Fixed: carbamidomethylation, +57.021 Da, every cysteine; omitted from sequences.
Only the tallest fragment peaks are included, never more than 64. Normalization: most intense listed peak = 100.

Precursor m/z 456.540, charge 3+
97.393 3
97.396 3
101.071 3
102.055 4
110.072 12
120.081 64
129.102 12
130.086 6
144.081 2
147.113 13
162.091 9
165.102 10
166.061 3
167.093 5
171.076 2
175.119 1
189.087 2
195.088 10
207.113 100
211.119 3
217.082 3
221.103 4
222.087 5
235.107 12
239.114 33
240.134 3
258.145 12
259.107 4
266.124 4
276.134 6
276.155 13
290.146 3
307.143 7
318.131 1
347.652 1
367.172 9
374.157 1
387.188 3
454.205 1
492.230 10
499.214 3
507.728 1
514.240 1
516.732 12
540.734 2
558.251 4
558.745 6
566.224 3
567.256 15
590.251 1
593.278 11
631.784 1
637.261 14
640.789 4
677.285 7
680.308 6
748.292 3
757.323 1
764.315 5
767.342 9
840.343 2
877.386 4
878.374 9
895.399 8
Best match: SFTHQSSTSEEK - 0.99
Mods: none
Theoretical neutral mass: 1366.6001 Da
Stretches of unproven order: S9-E10
Peak labels: 147.11 y1, 276.16 y2, 492.23 y4, 593.28 y5, 680.31 y6, 767.34 y7, 895.40 y8, 516.73 y9^2, 567.26 y10^2, 640.79 y11^2, 235.11 b2, 129.10 y1-18, 130.09 y1-17, 258.15 y2-18, 387.19 y3-18, 877.39 y8-18, 878.37 y8-17, 507.73 y9-18^2, 558.25 y10-18^2, 558.75 y10-17^2, 631.78 y11-18^2, 757.32 b7-18, 207.11 a2, 171.08 internal ST-18, 189.09 internal ST, 211.12 internal TH-28, 217.08 internal SE, 221.10 internal TH-18, 239.11 internal TH, 266.12 internal HQ, 318.13 internal TSE, 367.17 internal THQ, 454.21 internal THQS, 514.24 internal FTHQ, 101.07 imm Q, 102.06 imm E, 110.07 imm H, 120.08 imm F

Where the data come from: Organism of origin: Porites lobata. Recorded for this sample: material: coral fragment; extract: host S9 post-mitochondrial protein fraction, tryptic digest. Digestion enzyme: trypsin. Acquired on Q Exactive with HCD.